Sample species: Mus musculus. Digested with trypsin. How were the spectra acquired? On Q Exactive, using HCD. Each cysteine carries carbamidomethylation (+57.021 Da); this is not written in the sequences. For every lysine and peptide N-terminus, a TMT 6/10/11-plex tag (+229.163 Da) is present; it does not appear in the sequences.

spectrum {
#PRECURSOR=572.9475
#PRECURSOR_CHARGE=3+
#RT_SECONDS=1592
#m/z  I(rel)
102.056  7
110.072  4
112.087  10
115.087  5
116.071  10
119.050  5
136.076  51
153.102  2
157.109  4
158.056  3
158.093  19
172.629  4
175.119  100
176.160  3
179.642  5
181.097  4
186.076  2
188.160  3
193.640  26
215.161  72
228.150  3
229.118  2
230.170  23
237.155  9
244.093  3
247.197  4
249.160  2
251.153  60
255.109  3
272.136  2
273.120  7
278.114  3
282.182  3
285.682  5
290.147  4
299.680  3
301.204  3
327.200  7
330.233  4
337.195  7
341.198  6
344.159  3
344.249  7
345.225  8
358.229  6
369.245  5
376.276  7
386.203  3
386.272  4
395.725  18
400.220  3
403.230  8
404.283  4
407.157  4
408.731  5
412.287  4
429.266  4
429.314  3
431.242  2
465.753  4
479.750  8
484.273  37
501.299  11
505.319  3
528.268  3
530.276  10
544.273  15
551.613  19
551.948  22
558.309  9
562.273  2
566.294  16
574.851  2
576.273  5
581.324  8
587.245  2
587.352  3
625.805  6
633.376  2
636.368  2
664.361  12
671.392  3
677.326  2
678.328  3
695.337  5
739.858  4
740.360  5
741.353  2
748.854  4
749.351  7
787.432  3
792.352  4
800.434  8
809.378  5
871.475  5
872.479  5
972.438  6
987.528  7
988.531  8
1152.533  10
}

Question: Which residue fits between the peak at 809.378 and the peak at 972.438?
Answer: Gap: 163.060 | Match: tyrosine (Y) | Residue mass: 163.063

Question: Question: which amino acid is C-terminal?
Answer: Arginine (R).

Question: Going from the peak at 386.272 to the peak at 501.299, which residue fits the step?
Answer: The gap is 115.027, which matches aspartate (D), residue mass 115.027.

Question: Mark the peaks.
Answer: 175.119 (y1), 251.153 (b2^2+), 136.076 (imm Y), 484.273 (b2-NH3), 193.640 (b1^2+), 230.170 (intact tag), 551.948 (p-CH4SO^3+ M+1), 158.093 (y1-NH3), 551.613 (p-CH4SO^3+), 566.294 (y4), 501.299 (b2), 112.087 (imm R-NH3), 1152.533 (y9-CH4SO), 403.230 (y3), 581.324 (b3-NH3), 273.120 (y2-NH3), 102.056 (imm E), 972.438 (y7), 695.337 (y5), 809.378 (y6), 576.273 (b7^2+), 157.109 (y1-H2O), 407.157 (internal-YNE), 792.352 (y6-NH3), 386.272 (b1), 290.147 (y2), 278.114 (internal-YN), 386.203 (y3-NH3), 299.680 (b3^2+), 244.093 (internal-NE), 229.118 (internal-LD), 677.326 (y5-H2O), 272.136 (y2-H2O)

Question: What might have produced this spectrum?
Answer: {"RDPM[Oxidation]YNEYLDR": 0.99}